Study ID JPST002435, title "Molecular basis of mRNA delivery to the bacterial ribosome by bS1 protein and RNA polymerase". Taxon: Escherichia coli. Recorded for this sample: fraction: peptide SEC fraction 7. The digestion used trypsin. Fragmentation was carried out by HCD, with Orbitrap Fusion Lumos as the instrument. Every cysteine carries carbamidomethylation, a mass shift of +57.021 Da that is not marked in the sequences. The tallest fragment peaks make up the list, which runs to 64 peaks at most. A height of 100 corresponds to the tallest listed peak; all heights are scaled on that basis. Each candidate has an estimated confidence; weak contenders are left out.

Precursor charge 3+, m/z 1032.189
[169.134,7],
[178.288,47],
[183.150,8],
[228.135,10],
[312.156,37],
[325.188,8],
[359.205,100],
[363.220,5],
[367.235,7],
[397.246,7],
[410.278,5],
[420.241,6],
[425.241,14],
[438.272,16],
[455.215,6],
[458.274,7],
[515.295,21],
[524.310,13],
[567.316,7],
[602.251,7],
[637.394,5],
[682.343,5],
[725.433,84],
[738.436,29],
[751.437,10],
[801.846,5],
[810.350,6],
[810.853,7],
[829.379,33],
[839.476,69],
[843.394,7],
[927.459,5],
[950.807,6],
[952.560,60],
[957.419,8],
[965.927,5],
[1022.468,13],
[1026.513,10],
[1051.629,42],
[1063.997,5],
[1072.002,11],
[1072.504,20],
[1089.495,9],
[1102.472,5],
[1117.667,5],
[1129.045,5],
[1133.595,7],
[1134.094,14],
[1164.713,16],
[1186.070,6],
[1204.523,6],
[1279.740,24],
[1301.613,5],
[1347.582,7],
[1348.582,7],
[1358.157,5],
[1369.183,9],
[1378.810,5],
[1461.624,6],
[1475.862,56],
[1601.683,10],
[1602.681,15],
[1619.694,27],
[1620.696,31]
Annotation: y3 359.205; y4 458.274; y5 515.295; y7 725.433; y7(2+) 363.220; y8 839.476; y8(2+) 420.241; y9 952.560; y10 1051.629; y11 1164.713; y12 1279.740; y13 1378.810; y14 1475.862; y14(2+) 738.436; y21(2+) 1133.595; b2 228.135; b3 325.188; b4 438.272; b5 567.316; b6 682.343; b7 829.379; b9 1089.495; b10 1204.523; b11 1347.582; b12 1461.624; b14 1619.694; b14-18 1601.683; b14-17 1602.681; a4 410.278; parent-17(3+) 1026.513; int PVD 312.156; int PLGV 367.235; int PVDI 425.241; int PIED 455.215; int PVDIV 524.310; int PIEDM[+15.9949] 602.251; int PVDIVL 637.394; y21(2+) iso1 1134.094; b11 iso1 1348.582; b14 iso1 1620.696
Assignment: INPIEDM[+15.9949]PYDE[+14.0157]NGTPVDIVLNPLGVPSR
ID confidence: 0.85
Other contenders: other (0.15)
Chemical formula: C136H216N34O46S
Calculated mass: 3093.5329 Da
Organism: Escherichia coli